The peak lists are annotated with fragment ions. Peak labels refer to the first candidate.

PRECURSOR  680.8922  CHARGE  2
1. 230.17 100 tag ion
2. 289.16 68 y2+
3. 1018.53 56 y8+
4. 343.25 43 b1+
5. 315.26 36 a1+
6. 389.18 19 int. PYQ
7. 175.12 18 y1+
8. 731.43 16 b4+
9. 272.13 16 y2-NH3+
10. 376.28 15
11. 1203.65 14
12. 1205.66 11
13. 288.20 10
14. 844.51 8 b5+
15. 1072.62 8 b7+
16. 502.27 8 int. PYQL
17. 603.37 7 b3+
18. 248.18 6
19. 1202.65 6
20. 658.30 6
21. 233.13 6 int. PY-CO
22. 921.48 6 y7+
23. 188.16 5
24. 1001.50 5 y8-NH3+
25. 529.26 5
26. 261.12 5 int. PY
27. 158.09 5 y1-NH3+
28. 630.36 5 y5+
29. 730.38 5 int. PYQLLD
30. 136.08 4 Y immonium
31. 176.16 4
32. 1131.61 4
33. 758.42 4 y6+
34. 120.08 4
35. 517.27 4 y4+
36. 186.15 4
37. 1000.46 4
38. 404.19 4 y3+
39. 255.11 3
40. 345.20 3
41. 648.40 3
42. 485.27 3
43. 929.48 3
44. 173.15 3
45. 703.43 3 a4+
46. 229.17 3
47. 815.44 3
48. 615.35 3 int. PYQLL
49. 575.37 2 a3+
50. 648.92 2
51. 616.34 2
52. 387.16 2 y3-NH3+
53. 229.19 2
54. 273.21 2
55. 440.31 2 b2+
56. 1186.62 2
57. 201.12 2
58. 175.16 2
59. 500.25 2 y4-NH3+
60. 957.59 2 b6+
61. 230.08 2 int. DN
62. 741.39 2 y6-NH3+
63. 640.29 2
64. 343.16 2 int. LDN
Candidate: (+229.16)-LPYQLLDNR
Estimated probability: 0.99
Runners-up: none found
Modified residues: a TMT 6/10/11-plex tag on the N-terminus
Calculated mass: 1359.7713 Da
Precursor mass error: -1.1 ppm
Share of listed intensity explained: 77%
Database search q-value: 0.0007
Source protein: Protein crumbs (crb, P10040)
Protein positions: 162-170
Neutral mass: 1359.770 Da

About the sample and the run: The specimen is from Drosophila melanogaster. Conditions of this sample: run type: fraction series; strain: w1118; material: thorax (skeletal muscle), male; mixed conditions: age 1 week and 8 weeks; fraction: 7. The peptides come from proteins digested with trypsin. The measurements used Orbitrap Fusion as the mass spectrometer and HCD for fragmentation.